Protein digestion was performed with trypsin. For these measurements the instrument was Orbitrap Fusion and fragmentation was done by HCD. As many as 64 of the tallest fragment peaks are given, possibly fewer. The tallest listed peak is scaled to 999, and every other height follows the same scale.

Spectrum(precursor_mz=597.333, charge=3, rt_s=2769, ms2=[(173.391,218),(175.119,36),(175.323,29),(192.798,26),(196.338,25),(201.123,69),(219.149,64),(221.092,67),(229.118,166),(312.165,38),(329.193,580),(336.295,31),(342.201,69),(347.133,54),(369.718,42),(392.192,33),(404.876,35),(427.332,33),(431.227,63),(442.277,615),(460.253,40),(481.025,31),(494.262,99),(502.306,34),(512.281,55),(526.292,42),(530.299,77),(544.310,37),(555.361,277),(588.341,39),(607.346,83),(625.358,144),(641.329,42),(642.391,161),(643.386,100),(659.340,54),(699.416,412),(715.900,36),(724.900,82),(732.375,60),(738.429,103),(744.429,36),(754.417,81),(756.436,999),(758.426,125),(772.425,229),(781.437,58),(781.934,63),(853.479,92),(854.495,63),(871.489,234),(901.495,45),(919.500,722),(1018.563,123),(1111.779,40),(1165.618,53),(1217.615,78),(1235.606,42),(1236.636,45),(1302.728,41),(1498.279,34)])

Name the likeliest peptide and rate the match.
LDLPSVFVYGGSILPGR
Confidence: firm
Close rivals: -

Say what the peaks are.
{"175.12": "y1", "201.12": "a2", "221.09": "int. YG", "229.12": "b2", "312.17": "y3-NH3", "329.19": "y3", "342.20": "b3", "369.72": "y8-H2O++", "431.23": "int. PSVF", "442.28": "y4", "460.25": "y9++", "526.29": "b5", "530.30": "int. PSVFV", "555.36": "y5", "607.35": "b6-H2O", "625.36": "b6", "642.39": "y6", "699.42": "y7", "715.90": "y14-H2O++", "724.90": "y14++", "738.43": "y8-H2O", "744.43": "a7", "754.42": "b7-H2O", "756.44": "y8", "772.43": "b7", "781.44": "y15++", "781.93": "y15++ M+1", "853.48": "b8-H2O", "871.49": "b8", "901.50": "y9-H2O", "919.50": "y9", "1018.56": "y10", "1217.62": "b12-H2O"}

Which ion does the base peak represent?
m/z 756.436 is labelled y8, which refers to the last 8 residues (GGSILPGR), charge 1+.

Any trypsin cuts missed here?
It has none.

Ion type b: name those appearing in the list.
b2, b3, b5, b6, b7 and b8.

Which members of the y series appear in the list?
y1, y3, y4, y5, y6, y7, y8, y9, y10, y14 and y15.